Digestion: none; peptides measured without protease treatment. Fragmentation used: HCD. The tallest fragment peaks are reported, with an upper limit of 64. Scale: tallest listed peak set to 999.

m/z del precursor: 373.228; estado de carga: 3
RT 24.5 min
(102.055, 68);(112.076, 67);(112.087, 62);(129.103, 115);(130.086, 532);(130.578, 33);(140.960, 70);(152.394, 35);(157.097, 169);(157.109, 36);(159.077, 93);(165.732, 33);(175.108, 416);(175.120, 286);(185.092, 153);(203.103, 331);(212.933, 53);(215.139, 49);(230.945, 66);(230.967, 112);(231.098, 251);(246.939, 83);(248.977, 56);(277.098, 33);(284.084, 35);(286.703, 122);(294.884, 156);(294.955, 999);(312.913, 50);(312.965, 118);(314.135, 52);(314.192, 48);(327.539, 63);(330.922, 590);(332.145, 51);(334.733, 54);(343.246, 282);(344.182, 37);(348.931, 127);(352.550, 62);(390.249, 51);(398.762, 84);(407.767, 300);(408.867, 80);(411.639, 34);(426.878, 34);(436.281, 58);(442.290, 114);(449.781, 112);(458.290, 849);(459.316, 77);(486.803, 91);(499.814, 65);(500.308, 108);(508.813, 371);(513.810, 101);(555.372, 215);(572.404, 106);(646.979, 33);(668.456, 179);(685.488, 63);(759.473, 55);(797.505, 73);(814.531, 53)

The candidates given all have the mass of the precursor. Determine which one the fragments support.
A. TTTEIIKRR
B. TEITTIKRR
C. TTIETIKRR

Which one? A, TTTEIIKRR. Matched b and y ions: 11 for A, 7 for B and 7 for C.

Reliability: near certain
Explained peaks: 102.055 Imm-E | 112.087 Imm-R-NH3 | 157.109 y1-H2O | 175.108 a2 | 175.120 y1 | 185.092 b2-H2O | 203.103 b2 | 231.098 int. TE | 286.703 y4++ | 314.135 int. TTE-H2O | 314.192 y2-NH3 | 332.145 int. TTE | 334.733 y5-NH3++ | 343.246 y5++ | 344.182 int. TEI | 398.762 y6-H2O++ | 407.767 y6++ | 442.290 y3-NH3 | 449.781 y7-NH3++ | 458.290 y7++ | 459.316 y3 | 499.814 y8-H2O++ | 508.813 y8++ | 555.372 y4-NH3 | 572.404 y4 | 668.456 y5-NH3 | 685.488 y5 | 797.505 y6-NH3 | 814.531 y6